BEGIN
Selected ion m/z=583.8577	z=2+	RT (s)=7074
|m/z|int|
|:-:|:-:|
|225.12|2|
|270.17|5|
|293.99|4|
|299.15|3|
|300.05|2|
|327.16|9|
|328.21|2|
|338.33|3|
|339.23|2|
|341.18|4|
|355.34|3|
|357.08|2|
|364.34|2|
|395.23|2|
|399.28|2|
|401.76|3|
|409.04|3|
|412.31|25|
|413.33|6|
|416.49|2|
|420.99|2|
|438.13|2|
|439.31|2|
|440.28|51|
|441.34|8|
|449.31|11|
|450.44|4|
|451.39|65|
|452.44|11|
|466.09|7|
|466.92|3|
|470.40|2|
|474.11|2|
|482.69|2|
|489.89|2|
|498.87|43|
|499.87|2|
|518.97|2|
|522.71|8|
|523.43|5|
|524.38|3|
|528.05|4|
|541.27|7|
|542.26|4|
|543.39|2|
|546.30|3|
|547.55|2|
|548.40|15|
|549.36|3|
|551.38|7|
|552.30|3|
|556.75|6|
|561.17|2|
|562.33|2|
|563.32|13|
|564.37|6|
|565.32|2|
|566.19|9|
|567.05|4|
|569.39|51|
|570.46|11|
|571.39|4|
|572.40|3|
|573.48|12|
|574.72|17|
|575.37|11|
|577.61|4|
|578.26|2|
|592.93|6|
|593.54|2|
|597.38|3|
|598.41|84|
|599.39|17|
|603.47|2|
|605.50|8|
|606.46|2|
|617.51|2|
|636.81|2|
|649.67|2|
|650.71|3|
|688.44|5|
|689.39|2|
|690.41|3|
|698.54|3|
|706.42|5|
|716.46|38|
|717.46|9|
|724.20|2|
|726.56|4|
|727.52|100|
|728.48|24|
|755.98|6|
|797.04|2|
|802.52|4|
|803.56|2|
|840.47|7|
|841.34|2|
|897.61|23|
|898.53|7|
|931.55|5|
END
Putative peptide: GLVGIEFK[TMTpro] (very high, 99%)
Chemical formula: C49[13C]7H92N10[15N]2O14
Monoisotopic mass: 1165.7032 Da
Precursor mass error: -2.0 ppm
Bonds covered: 6 of 7
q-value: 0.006
Protein match: Desmoplakin (DSP, P15924)
Location: 2319-2326
Order not shown by the fragments: G1-L2
Ions assigned: y3 = 727.52, y2 = 598.41, y1 = 451.39, b5 = 440.28, b6 = 569.39, y6++ = 498.87, b7 = 716.46, y3 isotope = 728.48, y5 = 897.61, precursor-H2O++ = 574.72, y2 isotope = 599.39, b6 isotope = 570.46, y5++ = 449.31, y1 isotope = 452.44, b7 isotope = 717.46, b4 = 327.16, b5 isotope = 441.34, y4 = 840.47, b6-H2O = 551.38, y5 isotope = 898.53, b3 = 270.17, b7-H2O = 698.54, b6-H2O isotope = 552.30, y4 isotope = 841.34

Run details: The sample is from Homo sapiens. Experimental condition: strain: HEK293A; material: cells; extract: streptavidin pulldown of biotinylated proteins; multiplexed conditions: Galphaq(Q209L)-TurboID, Galphaq(wild type)-TurboID, TurboID-CaaX control. Enzyme: trypsin. For these measurements the instrument was Orbitrap Fusion and fragmentation was done by CID. Low-resolution MS/MS; allow 0.5 m/z on fragment masses.